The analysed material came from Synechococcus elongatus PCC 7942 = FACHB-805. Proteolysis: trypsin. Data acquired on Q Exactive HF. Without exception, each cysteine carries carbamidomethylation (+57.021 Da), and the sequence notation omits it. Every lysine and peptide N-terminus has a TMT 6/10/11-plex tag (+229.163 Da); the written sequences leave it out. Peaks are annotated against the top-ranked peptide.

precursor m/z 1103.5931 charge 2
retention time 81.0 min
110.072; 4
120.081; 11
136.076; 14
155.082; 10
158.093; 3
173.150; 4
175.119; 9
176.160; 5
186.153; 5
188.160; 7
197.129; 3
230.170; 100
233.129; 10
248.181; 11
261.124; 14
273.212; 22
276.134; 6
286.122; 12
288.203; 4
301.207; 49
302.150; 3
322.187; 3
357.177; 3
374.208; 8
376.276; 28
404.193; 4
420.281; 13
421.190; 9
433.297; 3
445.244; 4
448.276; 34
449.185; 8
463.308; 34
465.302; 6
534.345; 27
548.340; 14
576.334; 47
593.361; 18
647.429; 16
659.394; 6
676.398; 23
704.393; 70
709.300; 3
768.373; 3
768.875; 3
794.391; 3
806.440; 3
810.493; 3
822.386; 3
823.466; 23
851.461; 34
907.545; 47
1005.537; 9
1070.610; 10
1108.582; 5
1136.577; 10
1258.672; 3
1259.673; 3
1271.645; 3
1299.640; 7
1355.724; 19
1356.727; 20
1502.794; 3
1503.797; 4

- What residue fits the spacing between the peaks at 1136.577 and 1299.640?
  The gap comes to 163.063. The residue that fits is tyrosine (Y), residue mass 163.063.

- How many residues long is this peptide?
  Peptide length = 15 residues.

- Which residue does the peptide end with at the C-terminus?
  Lysine (K)

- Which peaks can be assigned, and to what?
  imm(F) 120.081, imm(Y) 136.076, int PG 155.082, cleaved tag 230.170, int YP-CO 233.129, int YP 261.124, a1 273.212, int FQ 276.134, int PGM 286.122, b1 301.207, int FPG 302.150, int PYL 374.208, y1 376.276, int FQQ 404.193, a2 420.281, int PYLA 445.244, b2 448.276, int PGMY 449.185, y2 463.308, y3 534.345, a3 548.340, b3 576.334, y4 647.429, a4 676.398, b4 704.393, int PGMYPY 709.300, y5 810.493, a5 823.466, b5 851.461, y6 907.545, b7 1005.537, y7 1070.610, a8 1108.582, b8 1136.577, y9 1258.672, y9+i 1259.673, a9 1271.645, b9 1299.640, y10 1355.724, y10+i 1356.727, y11 1502.794, y11+i 1503.797

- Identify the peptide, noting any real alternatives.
  AFQQFPGMYPYLASK
Match probability: 99%

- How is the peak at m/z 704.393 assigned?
  You are looking at b4 at m/z 704.393, which corresponds to the first 4 residues (AFQQ), charge 1+.

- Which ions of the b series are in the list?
  b1, b2, b3, b4, b5, b7, b8 and b9.